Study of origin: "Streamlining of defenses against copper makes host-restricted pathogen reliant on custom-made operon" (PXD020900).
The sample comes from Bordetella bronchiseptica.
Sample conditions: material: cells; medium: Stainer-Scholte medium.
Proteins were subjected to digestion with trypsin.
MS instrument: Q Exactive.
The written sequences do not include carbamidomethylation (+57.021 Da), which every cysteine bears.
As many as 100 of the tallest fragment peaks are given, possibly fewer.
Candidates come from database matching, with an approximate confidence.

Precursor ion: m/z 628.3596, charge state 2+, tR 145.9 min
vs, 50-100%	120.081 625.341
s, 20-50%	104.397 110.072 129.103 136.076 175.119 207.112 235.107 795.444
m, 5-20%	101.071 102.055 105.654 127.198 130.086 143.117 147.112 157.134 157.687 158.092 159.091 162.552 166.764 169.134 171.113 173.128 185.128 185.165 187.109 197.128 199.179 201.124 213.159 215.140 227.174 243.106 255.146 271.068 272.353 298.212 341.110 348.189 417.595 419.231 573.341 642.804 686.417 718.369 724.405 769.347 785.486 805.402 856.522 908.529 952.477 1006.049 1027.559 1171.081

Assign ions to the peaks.
175.119	y1 +R
625.341	y6
724.405	y7 +V
795.444	y8 +A
908.529	y9 +L
235.107	b2 +AY
348.189	b3 +L
158.092	y1-NH3
255.146	y2-NH3
207.112	a2
298.212	internal LLA
101.071	immonium Q
136.076	immonium Y

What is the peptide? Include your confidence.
{"AYLLAVPAGQPR": "secure"}

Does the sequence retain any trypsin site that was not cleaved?
It has none.

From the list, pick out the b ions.
b2 and b3.